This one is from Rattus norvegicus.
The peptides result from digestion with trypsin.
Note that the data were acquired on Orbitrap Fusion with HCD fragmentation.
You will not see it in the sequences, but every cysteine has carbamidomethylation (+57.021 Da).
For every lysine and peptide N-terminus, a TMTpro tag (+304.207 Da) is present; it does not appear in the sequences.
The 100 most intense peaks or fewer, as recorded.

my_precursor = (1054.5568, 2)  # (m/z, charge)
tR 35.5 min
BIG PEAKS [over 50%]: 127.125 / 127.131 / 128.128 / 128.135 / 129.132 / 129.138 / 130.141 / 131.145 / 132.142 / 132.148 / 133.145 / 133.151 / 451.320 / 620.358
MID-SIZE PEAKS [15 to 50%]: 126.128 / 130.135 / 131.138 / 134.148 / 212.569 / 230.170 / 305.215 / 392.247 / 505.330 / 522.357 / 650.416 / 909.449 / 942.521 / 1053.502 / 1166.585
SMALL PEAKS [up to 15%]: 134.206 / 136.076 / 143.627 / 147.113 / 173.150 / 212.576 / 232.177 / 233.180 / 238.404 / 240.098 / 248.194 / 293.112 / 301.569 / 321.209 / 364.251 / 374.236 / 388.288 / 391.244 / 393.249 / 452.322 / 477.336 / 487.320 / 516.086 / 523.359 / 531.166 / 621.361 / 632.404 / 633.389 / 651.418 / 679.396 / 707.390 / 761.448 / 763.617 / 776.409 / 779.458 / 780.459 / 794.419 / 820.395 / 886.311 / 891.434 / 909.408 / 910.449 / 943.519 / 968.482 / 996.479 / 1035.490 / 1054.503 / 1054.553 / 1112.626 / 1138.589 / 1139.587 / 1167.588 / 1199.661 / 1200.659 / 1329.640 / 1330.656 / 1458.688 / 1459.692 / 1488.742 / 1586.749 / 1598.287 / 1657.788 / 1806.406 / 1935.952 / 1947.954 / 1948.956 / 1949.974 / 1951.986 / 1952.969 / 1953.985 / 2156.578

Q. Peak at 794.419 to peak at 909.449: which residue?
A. Gap of 115.030 observed, consistent with residue mass 115.027 for aspartate (D).

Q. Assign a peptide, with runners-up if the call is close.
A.
- SIDSSDSGIYEQAK (high)

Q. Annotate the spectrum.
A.
* 126.128 = reporter ion
* 127.125 = reporter ion
* 127.131 = reporter ion
* 128.128 = reporter ion
* 128.135 = reporter ion
* 129.132 = reporter ion
* 129.138 = reporter ion
* 130.135 = reporter ion
* 130.141 = reporter ion
* 131.138 = reporter ion
* 131.145 = reporter ion
* 132.142 = reporter ion
* 132.148 = reporter ion
* 133.145 = reporter ion
* 133.151 = reporter ion
* 134.148 = reporter ion
* 136.076 = Imm-Y
* 293.112 = internal YE
* 305.215 = cleaved tag
* 364.251 = a1+
* 392.247 = b1+
* 393.249 = b1+ 13C
* 451.320 = y1+
* 452.322 = y1+ 13C
* 477.336 = a2+
* 487.320 = b2-H2O+
* 505.330 = b2+
* 522.357 = y2+
* 523.359 = y2+ 13C
* 620.358 = b3+
* 621.361 = b3+ 13C
* 632.404 = y3-H2O+
* 633.389 = y3-NH3+
* 650.416 = y3+
* 651.418 = y3+ 13C
* 679.396 = a4+
* 707.390 = b4+
* 761.448 = y4-H2O+
* 776.409 = b5-H2O+
* 779.458 = y4+
* 780.459 = y4+ 13C
* 794.419 = b5+
* 891.434 = b6-H2O+
* 909.449 = b6+
* 910.449 = b6+ 13C
* 942.521 = y5+
* 943.519 = y5+ 13C
* 968.482 = a7+
* 996.479 = b7+
* 1035.490 = b8-H2O+
* 1054.553 = precursor++
* 1112.626 = y7+
* 1138.589 = a9+
* 1139.587 = a9+ 13C
* 1166.585 = b9+
* 1167.588 = b9+ 13C
* 1199.661 = y8+
* 1200.659 = y8+ 13C
* 1329.640 = b10+
* 1458.688 = b11+
* 1459.692 = b11+ 13C
* 1488.742 = y11+
* 1586.749 = b12+
* 1657.788 = b13+

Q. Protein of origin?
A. T-box brain transcription factor 1 (Tbr1, D4A6N8), residues 622 to 635.

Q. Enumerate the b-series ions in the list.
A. b1, b2, b3, b4, b5, b6, b7, b9, b10, b11, b12 and b13.

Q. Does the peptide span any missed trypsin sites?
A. None.

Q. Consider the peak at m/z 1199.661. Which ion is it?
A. m/z 1199.661 is identified as y8+, representing the last 8 residues (SGIYEQAK), charge 1+.